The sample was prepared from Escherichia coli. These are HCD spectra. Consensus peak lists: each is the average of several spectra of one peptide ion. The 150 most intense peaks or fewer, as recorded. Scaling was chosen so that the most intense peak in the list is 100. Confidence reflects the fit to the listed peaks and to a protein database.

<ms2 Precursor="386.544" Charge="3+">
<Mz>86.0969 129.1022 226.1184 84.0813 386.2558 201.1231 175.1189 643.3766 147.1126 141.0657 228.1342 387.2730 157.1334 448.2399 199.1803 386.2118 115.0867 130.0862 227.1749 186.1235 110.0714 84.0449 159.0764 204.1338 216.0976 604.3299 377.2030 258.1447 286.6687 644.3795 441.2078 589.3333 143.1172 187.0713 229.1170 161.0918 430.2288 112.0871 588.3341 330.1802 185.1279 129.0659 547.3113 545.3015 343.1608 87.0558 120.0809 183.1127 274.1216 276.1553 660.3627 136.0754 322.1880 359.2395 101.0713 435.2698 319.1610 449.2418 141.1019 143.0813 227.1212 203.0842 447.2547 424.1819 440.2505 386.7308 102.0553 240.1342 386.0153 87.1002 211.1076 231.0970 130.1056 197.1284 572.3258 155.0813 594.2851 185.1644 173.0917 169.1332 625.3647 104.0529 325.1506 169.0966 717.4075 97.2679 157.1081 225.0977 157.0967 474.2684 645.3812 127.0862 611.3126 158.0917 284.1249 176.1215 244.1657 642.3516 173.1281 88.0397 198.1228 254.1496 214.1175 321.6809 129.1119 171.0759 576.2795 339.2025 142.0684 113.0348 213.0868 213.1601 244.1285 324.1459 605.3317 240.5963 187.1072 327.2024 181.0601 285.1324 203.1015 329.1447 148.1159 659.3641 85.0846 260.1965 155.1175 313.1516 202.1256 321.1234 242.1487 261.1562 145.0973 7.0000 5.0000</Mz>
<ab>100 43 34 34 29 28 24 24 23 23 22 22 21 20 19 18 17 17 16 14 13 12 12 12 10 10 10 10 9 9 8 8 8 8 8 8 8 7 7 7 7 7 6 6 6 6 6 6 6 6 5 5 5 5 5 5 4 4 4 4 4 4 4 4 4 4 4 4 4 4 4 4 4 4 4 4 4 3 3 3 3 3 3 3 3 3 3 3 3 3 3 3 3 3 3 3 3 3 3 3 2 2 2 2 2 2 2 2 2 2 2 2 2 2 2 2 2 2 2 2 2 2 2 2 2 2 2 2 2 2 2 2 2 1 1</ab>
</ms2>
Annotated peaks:
147.1126,y1+ +K
276.1553,y2+ +E
377.2030,y3+ +T
448.2399,y4+ +A
547.3113,y5+ +V
604.3299,y6+ +G
717.4075,y7+ +L
216.0976,b2+ +TN
313.1516,b3+ +P
441.2078,b4+ +Q
611.3126,b6+ +LG
129.1022,y1-H2O+
130.0862,y1-NH3+
258.1447,y2-H2O+
430.2288,y4-H2O+
424.1819,b4-NH3+
594.2851,b6-NH3+
228.1342,int(GVA)
339.2025,int(PQL)
84.0449,E-H2O immonium
84.0813,K-NH3 immonium
86.0969,L/I immonium
87.0558,N immonium
101.0713,Q immonium
102.0553,E immonium
85.0846,K-NH3 immonium M+1
87.1002,L/I immonium M+1
130.1056,y1-H2O+ M+1
148.1159,y1+ M+1
449.2418,y4+ M+1
605.3317,y6+ M+1
Proposed peptide: TNPQLGVATEK (99%)
Monoisotopic mass: 1156.6088 Da
Share of listed intensity explained: 37%
Source protein: ABC transporter arginine-binding protein 1 (artJ, P30860)
Taxon: Escherichia coli
Residues the ladder does not order: T1-N2